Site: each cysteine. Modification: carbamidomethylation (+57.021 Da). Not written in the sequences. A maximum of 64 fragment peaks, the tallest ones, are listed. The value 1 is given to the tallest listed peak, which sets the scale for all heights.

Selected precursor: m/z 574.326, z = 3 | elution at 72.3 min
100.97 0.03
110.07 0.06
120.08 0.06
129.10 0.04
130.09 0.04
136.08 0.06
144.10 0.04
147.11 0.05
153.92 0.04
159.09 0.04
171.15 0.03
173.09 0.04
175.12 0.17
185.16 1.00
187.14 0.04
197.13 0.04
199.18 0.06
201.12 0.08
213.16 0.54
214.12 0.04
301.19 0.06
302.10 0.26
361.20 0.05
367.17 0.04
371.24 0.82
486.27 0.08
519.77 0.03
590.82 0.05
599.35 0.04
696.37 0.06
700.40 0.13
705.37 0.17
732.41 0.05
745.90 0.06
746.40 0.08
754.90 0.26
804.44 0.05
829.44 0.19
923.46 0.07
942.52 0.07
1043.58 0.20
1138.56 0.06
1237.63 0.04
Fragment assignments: immonium H 110.07; internal-TA 173.09; y1 175.12; a2 185.16; internal-PV 197.13; internal-VT 201.12; b2 213.16; internal-TAGH 367.17; y3 371.24; y4 486.27; y10++ 590.82; y5 599.35; y13-H2O++ 696.37; y6 700.40; y13++ 705.37; y14-H2O++ 745.90; y14-NH3++ 746.40; y14++ 754.90; y15++ 804.44; y7 829.44; y8 942.52; y9 1043.58
Sequences that fit:
* IVVTAGHTIETIDPVR 0.99
Mods: none
Molecular formula: C76H129N21O24
Calculated monoisotopic mass: 1719.9519 Da
Species: Liquorilactobacillus hordei
Measured neutral mass: 1719.956 Da
Stretches of unproven order: T4-G6, P14-V15

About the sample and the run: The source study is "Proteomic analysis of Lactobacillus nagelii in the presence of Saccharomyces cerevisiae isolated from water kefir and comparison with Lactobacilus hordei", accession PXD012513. Experimental condition: organism: Liquorilactobacillus hordei; strain: TMW 1.1822; material: whole culture cells; treatment: none (single culture); time: 10 hour; medium: water kefir medium. The protein sample was treated with trypsin for digestion. The measurements used Q Exactive HF as the mass spectrometer and HCD for fragmentation.